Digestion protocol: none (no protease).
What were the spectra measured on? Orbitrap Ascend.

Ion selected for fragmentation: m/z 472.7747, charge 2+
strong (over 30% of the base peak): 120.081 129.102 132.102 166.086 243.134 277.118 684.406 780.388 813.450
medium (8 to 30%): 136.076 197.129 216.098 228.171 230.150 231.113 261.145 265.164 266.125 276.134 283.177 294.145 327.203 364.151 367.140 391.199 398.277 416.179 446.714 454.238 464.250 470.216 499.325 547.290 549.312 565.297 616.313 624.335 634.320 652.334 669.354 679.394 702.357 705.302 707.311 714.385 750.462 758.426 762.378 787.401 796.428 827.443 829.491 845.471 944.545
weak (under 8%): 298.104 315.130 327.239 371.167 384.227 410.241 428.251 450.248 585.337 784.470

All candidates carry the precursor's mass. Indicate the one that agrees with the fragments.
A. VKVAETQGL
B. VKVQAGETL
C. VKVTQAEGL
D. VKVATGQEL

Best fit: D
Matched b and y ion counts: 6 for A, 5 for B, 5 for C and 9 for D.

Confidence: very high
Labelled peaks: 132.10 y1+, 228.17 b2+, 243.13 y2-H2O+, 261.15 y2+, 315.13 int. GQE, 327.24 b3+, 398.28 b4+, 416.18 int. TGQE, 499.33 b5+, 684.41 b7+, 796.43 b8-NH3+, 813.45 b8+, 845.47 y8+, 944.55 p+
Looks chimeric with: TKAYTSQF, charge 2, m/z 473.24; its peaks: 166.09 y1+, 230.15 b2+, 294.15 y2+, 464.25 b4+, 565.30 b5+, 652.33 b6+, 780.39 b7+